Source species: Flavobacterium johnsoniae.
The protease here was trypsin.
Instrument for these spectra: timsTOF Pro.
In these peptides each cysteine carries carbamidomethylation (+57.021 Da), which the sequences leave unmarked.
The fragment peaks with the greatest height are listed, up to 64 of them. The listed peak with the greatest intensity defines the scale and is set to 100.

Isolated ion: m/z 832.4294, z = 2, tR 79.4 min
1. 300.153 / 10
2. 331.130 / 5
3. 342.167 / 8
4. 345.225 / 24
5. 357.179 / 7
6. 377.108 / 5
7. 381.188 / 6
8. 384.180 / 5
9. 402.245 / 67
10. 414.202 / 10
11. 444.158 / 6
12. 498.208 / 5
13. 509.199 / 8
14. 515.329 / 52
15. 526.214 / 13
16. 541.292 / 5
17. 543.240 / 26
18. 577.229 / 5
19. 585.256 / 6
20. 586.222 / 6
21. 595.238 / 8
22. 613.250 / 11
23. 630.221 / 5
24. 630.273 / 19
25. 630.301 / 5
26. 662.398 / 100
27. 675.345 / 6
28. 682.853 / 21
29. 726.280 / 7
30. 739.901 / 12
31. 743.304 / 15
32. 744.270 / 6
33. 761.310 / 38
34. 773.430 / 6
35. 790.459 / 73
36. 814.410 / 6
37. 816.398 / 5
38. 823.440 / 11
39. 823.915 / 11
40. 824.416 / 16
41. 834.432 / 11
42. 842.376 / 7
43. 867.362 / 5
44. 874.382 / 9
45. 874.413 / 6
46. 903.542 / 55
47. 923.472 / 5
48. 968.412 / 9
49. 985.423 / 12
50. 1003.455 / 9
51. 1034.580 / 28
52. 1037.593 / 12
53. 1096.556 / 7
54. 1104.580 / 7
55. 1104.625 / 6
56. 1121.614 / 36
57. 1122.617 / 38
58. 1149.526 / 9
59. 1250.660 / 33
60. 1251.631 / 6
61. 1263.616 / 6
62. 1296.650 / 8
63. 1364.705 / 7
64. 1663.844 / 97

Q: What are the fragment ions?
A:
345.225 y3 +GLR
402.245 y4 +G
515.329 y5 +I
662.398 y6 +F
790.459 y7 +Q
903.542 y8 +L
1034.580 y9 +M
1121.614 y10 +S
1250.660 y11 +E
1364.705 y12 +N
682.853 y12^2+
300.153 b3 +GEL
414.202 b4 +N
543.240 b5 +E
630.273 b6 +S
761.310 b7 +M
1149.526 b10 +LQF
773.430 y7-NH3
1104.580 y10-NH3
526.214 b5-NH3
613.250 b6-NH3
743.304 b7-H2O
985.423 b9-NH3
823.915 precursor-NH3^2+
1663.844 precursor
357.179 internal ELN
824.416 precursor-NH3^2+ M+1
1122.617 y10 M+1

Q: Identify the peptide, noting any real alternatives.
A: GELNESMLQFIGGLR (prob. 99%)

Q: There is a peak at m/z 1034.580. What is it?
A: The signal at m/z 1034.580 is annotated y9: the last 9 residues (MLQFIGGLR), charge 1+.

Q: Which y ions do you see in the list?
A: y3, y4, y5, y6, y7, y8, y9, y10, y11 and y12.

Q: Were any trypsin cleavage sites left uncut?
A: None present.